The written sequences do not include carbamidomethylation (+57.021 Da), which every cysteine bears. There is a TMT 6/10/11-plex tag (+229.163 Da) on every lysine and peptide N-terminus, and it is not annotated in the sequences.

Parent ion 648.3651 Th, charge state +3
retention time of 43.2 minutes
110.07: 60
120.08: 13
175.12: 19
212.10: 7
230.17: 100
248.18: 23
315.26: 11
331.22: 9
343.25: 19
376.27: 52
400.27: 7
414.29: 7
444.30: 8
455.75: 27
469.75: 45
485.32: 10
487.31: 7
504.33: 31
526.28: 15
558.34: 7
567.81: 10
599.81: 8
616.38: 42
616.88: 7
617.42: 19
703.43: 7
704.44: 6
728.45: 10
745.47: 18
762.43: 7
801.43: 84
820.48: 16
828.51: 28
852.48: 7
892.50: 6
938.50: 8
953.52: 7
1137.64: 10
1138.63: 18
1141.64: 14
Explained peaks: [(230.17, "tag ion"), (801.43, "b(6)"), (110.07, "imm. H"), (376.27, "y(1)"), (469.75, "b(7)^2"), (504.33, "y(2)"), (828.51, "y(5)-CH4SO"), (343.25, "b(1)"), (617.42, "y(3)"), (745.47, "y(4)"), (526.28, "b(8)^2"), (315.26, "a(1)"), (728.45, "y(4)-NH3"), (485.32, "b(3)"), (599.81, "b(9)^2"), (487.31, "y(2)-NH3"), (414.29, "b(2)"), (892.50, "y(5)")]
Best match: LAANSDHLM(ox)QIQK - 99%
Modified residues: oxidation on M9; Error: +1.2 ppm; Share of listed intensity explained: 65%; Backbone bonds with an ion: 10 of 12; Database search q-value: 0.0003; Neutral mass: 1942.073 Da; Residues whose order the peaks leave open: N4-D6

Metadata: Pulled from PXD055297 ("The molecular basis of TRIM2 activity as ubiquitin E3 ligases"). Organisms in this study: Homo sapiens and Mus musculus. The sample: method: TMT isobaric labelling, high pH reversed-phase fractionation, nanoLC-MS/MS DDA; fraction: fraction 3. The protease here was trypsin. Method used for fragmentation: HCD.